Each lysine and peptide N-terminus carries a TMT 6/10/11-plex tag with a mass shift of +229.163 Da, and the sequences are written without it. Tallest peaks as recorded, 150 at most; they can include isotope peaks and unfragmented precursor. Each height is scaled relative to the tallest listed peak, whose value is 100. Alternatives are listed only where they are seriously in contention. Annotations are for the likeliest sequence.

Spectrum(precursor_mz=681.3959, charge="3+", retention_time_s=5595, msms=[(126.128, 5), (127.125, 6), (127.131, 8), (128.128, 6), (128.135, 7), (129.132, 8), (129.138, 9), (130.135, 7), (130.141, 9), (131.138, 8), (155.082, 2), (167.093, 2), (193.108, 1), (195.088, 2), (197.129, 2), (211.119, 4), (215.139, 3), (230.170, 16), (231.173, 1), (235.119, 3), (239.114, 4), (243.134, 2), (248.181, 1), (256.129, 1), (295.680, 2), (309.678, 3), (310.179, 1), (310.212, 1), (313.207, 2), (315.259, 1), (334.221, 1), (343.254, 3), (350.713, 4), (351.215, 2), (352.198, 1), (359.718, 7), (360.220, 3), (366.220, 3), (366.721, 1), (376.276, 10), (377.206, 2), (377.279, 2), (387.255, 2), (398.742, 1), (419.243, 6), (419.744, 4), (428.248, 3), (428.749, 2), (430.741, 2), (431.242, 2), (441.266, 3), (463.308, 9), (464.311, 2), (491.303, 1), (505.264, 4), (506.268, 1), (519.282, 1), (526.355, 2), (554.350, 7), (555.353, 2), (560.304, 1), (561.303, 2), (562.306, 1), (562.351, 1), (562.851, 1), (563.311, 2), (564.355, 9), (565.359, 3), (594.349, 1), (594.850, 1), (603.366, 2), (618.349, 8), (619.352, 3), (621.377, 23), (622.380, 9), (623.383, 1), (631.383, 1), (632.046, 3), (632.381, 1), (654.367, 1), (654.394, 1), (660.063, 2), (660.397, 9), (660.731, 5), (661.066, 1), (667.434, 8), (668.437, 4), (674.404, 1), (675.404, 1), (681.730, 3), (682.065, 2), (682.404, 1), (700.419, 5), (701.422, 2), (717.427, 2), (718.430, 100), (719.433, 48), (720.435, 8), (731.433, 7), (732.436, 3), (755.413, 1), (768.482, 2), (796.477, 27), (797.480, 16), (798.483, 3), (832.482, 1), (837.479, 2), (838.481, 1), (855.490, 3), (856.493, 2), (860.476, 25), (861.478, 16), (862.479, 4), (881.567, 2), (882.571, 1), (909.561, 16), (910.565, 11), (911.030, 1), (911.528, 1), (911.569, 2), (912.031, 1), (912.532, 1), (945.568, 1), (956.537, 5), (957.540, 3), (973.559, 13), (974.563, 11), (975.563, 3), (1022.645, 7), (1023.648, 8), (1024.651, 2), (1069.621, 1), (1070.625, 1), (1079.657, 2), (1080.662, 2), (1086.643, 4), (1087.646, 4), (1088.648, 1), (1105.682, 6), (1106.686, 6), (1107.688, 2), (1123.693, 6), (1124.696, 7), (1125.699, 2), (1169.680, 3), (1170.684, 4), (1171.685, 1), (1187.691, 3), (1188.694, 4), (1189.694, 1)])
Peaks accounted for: [(376.276, "y1 +K"), (463.308, "y2 +S"), (564.355, "y3 +T"), (621.377, "y4 +G"), (718.430, "y5 +P"), (359.718, "y5++"), (855.490, "y6 +H"), (428.248, "y6++"), (956.537, "y7 +T"), (1069.621, "y8 +I"), (377.206, "b1 +M[+15.9949]"), (505.264, "b2 +Q"), (618.349, "b3 +L"), (731.433, "b4 +L"), (860.476, "b5 +E"), (973.559, "b6 +I"), (1086.643, "b7 +I"), (1187.691, "b8 +T"), (603.366, "y4-H2O"), (700.419, "y5-H2O"), (350.713, "y5-H2O++"), (837.479, "y6-H2O"), (419.243, "y6-H2O++"), (441.266, "b2-CH4SO"), (554.350, "b3-CH4SO"), (667.434, "b4-CH4SO"), (796.477, "b5-CH4SO"), (909.561, "b6-CH4SO"), (1022.645, "b7-CH4SO"), (1123.693, "b8-CH4SO"), (1169.680, "b8-H2O"), (654.367, "b9-NH3++"), (832.482, "a5"), (945.568, "a6"), (660.063, "p-CH4SO+++"), (155.082, "int PG"), (197.129, "int IT-H2O"), (211.119, "int TH-CO"), (215.139, "int IT"), (235.119, "int HP"), (239.114, "int TH"), (243.134, "int LE"), (256.129, "int PGT"), (352.198, "int ITH"), (230.170, "whole tag"), (126.128, "reporter ion"), (127.125, "reporter ion"), (127.131, "reporter ion"), (128.128, "reporter ion"), (128.135, "reporter ion"), (129.132, "reporter ion"), (129.138, "reporter ion"), (130.135, "reporter ion"), (130.141, "reporter ion"), (131.138, "reporter ion"), (231.173, "whole tag M+1"), (351.215, "y5-H2O++ M+1"), (360.220, "y5++ M+1"), (377.279, "y1 M+1"), (419.744, "y6-H2O++ M+1"), (428.749, "y6++ M+1"), (464.311, "y2 M+1"), (506.268, "b2 M+1"), (555.353, "b3-CH4SO M+1"), (565.359, "y3 M+1"), (619.352, "b3 M+1"), (622.380, "y4 M+1"), (623.383, "y4 M+2"), (668.437, "b4-CH4SO M+1"), (701.422, "y5-H2O M+1"), (719.433, "y5 M+1"), (720.435, "y5 M+2"), (732.436, "b4 M+1"), (797.480, "b5-CH4SO M+1"), (798.483, "b5-CH4SO M+2"), (838.481, "y6-H2O M+1"), (856.493, "y6 M+1"), (861.478, "b5 M+1"), (862.479, "b5 M+2"), (910.565, "b6-CH4SO M+1"), (911.569, "b6-CH4SO M+2"), (957.540, "y7 M+1"), (974.563, "b6 M+1"), (975.563, "b6 M+2"), (1023.648, "b7-CH4SO M+1"), (1024.651, "b7-CH4SO M+2"), (1070.625, "y8 M+1"), (1087.646, "b7 M+1"), (1088.648, "b7 M+2"), (1124.696, "b8-CH4SO M+1"), (1125.699, "b8-CH4SO M+2"), (1188.694, "b8 M+1"), (1189.694, "b8 M+2")]
Leading candidate: M[+15.9949]QLLEIITHPGTSK
Match probability: 99%
Molecular formula: C85[13C]8H158N20[15N]2O26S
Calculated mass: 2041.1647 Da
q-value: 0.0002
Protein's organism: Drosophila melanogaster
Neutral mass: 2041.166 Da

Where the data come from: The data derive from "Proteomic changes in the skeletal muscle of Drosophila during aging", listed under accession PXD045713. The analysed material came from Drosophila melanogaster. The sample: run type: fraction series; strain: w1118; material: thorax (skeletal muscle), male; mixed conditions: age 1 week and 8 weeks; fraction: 12. Digestion enzyme: trypsin. MS instrument: Orbitrap Fusion | fragmentation: HCD.